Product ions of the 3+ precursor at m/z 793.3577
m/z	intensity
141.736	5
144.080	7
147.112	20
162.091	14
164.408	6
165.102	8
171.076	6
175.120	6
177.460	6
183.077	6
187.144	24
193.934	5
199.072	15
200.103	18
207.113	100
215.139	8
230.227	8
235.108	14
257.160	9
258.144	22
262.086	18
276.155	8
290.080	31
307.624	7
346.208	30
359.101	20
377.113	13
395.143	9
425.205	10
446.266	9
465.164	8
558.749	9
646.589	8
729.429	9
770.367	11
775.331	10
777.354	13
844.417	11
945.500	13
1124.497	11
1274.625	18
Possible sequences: {"SFC[+57.0215]ESVEAGHSNQSEAAQIAQK": "90%"}
Modified residues: carbamidomethylation on C3 | Chemical formula: C97H152N30O38S | Monoisotopic mass: 2377.0605 Da | Precursor mass error: -3.9 ppm | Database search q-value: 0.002 | Organism: Madurella mycetomatis | Precursor neutral mass: 2377.051 Da
Annotation:
147.112	y1
200.103	internal-AQ
207.113	a2
235.108	b2
257.160	y2-H2O
258.144	y2-NH3
262.086	internal-C[+57.0215]E-CO
290.080	internal-C[+57.0215]E
346.208	y3
359.101	internal-C[+57.0215]ES-H2O
377.113	internal-C[+57.0215]ES
395.143	b3
729.429	y7
770.367	y15(2+)
945.500	y9
1274.625	y12

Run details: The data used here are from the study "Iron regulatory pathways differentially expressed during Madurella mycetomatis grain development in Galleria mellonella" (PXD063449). Organism(s): Madurella mycetomatis. Sample conditions: strain: MM55; material: mycelia; treatment: iron limitation; time: 7 days; medium: iron-deplete yeast nitrogen base with glucose and glutamine, pH 6.5; extract: SDS lysate, FASP tryptic digest. Cleavage enzyme: trypsin. Fragmentation: HCD; instrument: Q Exactive.